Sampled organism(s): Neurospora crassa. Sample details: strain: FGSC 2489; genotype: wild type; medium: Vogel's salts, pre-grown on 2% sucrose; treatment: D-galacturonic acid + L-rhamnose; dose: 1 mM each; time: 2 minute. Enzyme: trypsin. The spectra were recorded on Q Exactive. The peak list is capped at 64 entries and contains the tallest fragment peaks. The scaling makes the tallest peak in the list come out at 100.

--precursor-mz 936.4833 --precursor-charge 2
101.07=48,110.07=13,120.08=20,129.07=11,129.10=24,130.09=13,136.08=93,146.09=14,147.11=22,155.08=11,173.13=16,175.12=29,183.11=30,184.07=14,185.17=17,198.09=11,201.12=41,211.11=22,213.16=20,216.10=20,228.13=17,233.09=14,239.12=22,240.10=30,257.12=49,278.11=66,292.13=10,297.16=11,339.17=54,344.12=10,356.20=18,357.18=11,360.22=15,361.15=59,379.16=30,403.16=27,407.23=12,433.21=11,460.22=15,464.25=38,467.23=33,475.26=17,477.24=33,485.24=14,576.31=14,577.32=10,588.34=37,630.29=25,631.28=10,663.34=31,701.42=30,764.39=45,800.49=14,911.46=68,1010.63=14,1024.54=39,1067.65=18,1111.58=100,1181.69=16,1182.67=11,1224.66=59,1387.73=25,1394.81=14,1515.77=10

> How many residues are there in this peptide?
It has 16 residues.

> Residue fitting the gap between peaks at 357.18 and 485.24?
The difference is 128.06, which corresponds to glutamine (Q), residue mass 128.06.

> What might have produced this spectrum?
1) EVQQYLSLFTSVSSQR: high, 99%

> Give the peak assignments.
- 175.12: y(1) +R
- 477.24: y(4) +SSQ
- 576.31: y(5) +V
- 663.34: y(6) +S
- 764.39: y(7) +T
- 911.46: y(8) +F
- 1024.54: y(9) +L
- 1111.58: y(10) +S
- 1224.66: y(11) +L
- 1387.73: y(12) +Y
- 357.18: b(3) +EVQ
- 485.24: b(4) +Q
- 460.22: y(4)-NH3
- 211.11: b(2)-H2O
- 339.17: b(3)-H2O
- 467.23: b(4)-H2O
- 630.29: b(5)-H2O
- 201.12: a(2)
- 198.09: int(SQ-H2O)
- 216.10: int(SQ)
- 228.13: int(VQ)
- 257.12: int(QQ)
- 292.13: int(QY)
- 356.20: int(VQQ)
- 101.07: Imm-Q
- 120.08: Imm-F
- 136.08: Imm-Y

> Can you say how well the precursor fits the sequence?
Calculation gives m/z 936.4785, hence an error of +5.1 ppm.

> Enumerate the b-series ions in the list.
b3 and b4.